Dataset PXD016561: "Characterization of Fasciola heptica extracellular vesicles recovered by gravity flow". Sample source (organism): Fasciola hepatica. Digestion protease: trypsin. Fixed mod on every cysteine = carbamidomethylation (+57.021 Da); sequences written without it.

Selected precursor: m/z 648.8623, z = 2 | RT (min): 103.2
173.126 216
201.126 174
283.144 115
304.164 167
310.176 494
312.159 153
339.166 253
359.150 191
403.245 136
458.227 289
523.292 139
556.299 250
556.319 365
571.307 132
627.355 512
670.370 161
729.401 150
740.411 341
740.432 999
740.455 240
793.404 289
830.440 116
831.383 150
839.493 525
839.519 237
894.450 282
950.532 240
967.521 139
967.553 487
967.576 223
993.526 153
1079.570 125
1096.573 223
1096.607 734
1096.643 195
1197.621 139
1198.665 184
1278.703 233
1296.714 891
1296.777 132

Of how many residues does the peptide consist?
11 residues in total.

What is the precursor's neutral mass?
Neutral mass = 2 × (m/z − 1.00728) = 1295.710 Da.

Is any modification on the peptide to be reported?
No, none to report.

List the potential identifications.
* VTEQVLAFVYK | almost certain, 99%

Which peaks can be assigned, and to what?
173.13	a2
201.13	b2
310.18	y2
312.16	b3-H2O
458.23	b4
556.32	y4
627.36	y5
670.37	b6
740.43	y6
839.49	y7
950.53	y8-NH3
967.55	y8
1079.57	y9-NH3
1096.61	y9
1296.71	p

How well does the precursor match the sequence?
The error is -1.9 ppm, given a calculated m/z of 648.8635.

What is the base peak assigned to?
m/z 740.432 is due to y6, that is, the last 6 residues (LAFVYK), charge 1+.